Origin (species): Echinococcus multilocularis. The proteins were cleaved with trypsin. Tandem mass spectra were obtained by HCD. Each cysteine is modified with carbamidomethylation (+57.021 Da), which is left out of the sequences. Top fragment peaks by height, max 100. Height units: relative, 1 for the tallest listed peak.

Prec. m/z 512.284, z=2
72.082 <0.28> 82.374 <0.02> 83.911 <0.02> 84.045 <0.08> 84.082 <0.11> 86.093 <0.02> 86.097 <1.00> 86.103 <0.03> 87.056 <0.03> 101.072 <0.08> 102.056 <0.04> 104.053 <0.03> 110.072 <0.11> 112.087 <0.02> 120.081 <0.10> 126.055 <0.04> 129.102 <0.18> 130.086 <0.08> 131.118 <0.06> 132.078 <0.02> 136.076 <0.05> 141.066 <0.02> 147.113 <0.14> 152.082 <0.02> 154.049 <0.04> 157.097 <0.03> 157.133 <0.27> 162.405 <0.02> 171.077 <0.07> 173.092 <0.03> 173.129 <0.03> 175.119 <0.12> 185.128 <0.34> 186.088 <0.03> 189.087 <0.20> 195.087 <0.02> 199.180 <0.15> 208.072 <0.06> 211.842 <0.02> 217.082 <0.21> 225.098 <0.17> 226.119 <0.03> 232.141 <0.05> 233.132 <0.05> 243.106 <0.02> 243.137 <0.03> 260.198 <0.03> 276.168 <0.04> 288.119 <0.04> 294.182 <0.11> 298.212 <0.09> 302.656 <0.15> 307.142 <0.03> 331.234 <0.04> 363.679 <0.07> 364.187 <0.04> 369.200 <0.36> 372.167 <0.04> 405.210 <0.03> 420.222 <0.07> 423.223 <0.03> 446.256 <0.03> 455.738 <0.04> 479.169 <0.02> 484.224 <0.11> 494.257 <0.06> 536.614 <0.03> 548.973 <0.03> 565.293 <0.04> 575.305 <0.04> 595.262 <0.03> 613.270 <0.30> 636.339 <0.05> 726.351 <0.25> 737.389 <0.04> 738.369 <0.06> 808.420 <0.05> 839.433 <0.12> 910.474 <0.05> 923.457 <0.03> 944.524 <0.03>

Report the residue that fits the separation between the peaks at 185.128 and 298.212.
The observed gap, 113.084, agrees with the residue mass of leucine or isoleucine (L/I), 113.084.

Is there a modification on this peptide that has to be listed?
No modifications to list.

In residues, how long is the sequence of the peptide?
Residues: 9.

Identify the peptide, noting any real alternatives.
LALIEDHGR - very high, 99%

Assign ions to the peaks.
84.045 is immonium E-H2O, 86.097 is immonium L/I, 102.056 is immonium E, 110.072 is immonium H, 112.087 is immonium R-NH3, 157.133 is a2, 175.119 is y1, 185.128 is b2, 195.087 is HG internal, 232.141 is y2, 298.212 is b3, 307.142 is y5(2+), 363.679 is y6(2+), 369.200 is y3, 420.222 is y7(2+), 455.738 is y8(2+), 484.224 is y4, 595.262 is y5-H2O, 613.270 is y5, 726.351 is y6, 839.433 is y7, 910.474 is y8

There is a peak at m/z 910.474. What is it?
Assignment for m/z 910.474: y8, i.e. the last 8 residues (ALIEDHGR), charge 1+.